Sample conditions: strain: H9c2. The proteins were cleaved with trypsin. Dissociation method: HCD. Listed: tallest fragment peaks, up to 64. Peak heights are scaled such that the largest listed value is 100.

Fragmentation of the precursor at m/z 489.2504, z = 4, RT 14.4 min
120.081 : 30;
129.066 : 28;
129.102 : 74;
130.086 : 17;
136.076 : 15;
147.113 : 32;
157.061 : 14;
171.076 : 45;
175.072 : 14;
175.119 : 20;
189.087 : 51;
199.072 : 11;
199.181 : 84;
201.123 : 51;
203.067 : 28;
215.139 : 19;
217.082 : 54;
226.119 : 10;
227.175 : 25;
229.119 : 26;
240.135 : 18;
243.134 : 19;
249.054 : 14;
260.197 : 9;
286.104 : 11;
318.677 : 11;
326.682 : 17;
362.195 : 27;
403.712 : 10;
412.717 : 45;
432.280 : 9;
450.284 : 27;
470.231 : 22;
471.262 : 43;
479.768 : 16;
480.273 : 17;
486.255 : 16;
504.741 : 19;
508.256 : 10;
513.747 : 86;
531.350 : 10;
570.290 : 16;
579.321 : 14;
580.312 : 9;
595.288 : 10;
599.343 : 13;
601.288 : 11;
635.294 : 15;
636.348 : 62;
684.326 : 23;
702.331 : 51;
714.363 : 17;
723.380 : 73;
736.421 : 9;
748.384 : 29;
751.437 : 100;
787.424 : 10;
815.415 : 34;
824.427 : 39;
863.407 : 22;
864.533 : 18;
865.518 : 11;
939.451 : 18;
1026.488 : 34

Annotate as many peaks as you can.
imm F (120.081) | y1-H2O+ (129.102) | y1-NH3+ (130.086) | y1+ (147.113) | int(SD-CO) (175.072) | a2+ (189.087) | b2-H2O+ (199.072) | int(II-CO) (199.181) | int(IS) (201.123) | int(SD) (203.067) | int(LE-CO) (215.139) | b2+ (217.082) | int(II) (227.175) | int(DL) (229.119) | int(LE) (243.134) | y5++ (318.677) | y6++ (362.195) | y7-H2O++ (403.712) | y7++ (412.717) | y3+ (450.284) | y8++ (470.231) | int(DLEK) (486.255) | y9-H2O++ (504.741) | y9++ (513.747) | y10++ (570.290) | y4+ (579.321) | y5+ (636.348) | b6-H2O+ (684.326) | b6+ (702.331) | y6+ (723.380) | a7+ (787.424) | b7+ (815.415) | y7+ (824.427) | y8+ (939.451) | y9+ (1026.488)

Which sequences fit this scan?
TDLEKDIISDTSGEFRK (99%)

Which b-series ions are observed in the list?
b2, b6 and b7.